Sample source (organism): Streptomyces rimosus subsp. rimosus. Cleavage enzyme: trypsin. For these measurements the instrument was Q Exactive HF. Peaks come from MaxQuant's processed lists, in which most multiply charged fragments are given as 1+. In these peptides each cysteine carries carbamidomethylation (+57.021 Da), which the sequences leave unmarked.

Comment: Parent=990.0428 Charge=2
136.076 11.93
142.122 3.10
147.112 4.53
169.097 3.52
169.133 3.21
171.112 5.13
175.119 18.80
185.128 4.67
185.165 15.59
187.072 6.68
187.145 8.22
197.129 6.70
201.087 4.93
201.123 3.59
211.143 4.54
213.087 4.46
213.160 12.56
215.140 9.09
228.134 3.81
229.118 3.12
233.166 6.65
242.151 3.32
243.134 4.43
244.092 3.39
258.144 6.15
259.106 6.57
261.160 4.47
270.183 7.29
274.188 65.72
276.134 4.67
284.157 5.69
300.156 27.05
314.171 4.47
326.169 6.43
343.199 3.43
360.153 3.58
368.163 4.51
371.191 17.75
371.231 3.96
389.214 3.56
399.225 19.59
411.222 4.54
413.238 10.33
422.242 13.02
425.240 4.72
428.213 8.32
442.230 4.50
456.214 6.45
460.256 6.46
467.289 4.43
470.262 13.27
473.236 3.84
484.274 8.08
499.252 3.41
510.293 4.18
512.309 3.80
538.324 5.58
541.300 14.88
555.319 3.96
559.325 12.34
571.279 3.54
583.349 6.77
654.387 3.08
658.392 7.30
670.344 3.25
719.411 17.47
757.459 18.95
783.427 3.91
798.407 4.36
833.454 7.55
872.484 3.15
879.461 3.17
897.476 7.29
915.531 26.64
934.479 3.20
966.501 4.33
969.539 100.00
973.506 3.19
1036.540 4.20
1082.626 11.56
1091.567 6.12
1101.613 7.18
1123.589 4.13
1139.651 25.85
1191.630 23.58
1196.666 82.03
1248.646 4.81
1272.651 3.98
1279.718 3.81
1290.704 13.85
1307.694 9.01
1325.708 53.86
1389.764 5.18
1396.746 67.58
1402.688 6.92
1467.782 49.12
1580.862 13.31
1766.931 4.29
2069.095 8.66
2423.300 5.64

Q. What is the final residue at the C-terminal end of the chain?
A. Arginine, symbol R.

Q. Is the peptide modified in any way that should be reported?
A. No modification to report.

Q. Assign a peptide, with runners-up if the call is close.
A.
* VIGELAAEGGLPDVVVADVR	99%

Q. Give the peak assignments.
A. 969.539 = y9; 1196.666 = y12; 1396.746 = y14; 274.188 = y2; 1325.708 = y13; 1467.782 = y15; 300.156 = internal-IGE; 1139.651 = y11; 399.225 = b4; 757.459 = y7; 175.119 = y1; 371.191 = internal-GELA; 185.165 = a2; 1580.862 = y16; 213.160 = b2; 559.325 = y5; 1082.626 = y10; 413.238 = internal-IGEL; 215.140 = internal-EL-CO; 1307.694 = y13-H2O; 658.392 = y6; 270.183 = b3; 897.476 = b10; 583.349 = b6; 187.072 = internal-GE; 460.256 = y4; 326.169 = internal-LPD; 171.112 = internal-IG; 201.087 = internal-AE; 425.240 = internal-LPDV; 185.128 = internal-LA; 411.222 = internal-PDVV; 211.143 = internal-LP; 314.171 = internal-ELA; 213.087 = internal-PD; 243.134 = internal-EL; 1766.931 = y18; 510.293 = internal-PDVVV; 371.231 = a4; 783.427 = b8; 228.134 = internal-GGL; 512.309 = b5; 389.214 = y3; 244.092 = internal-EGG; 879.461 = b10-H2O; 872.484 = y8; 654.387 = b7

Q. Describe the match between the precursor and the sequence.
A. m/z calculated: 990.0440. Resulting error: -1.2 ppm.

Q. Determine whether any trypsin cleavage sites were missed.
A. Zero missed sites.

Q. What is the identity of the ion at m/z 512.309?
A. Ion b5 is the peak at m/z 512.309: the first 5 residues (VIGEL), charge 1+.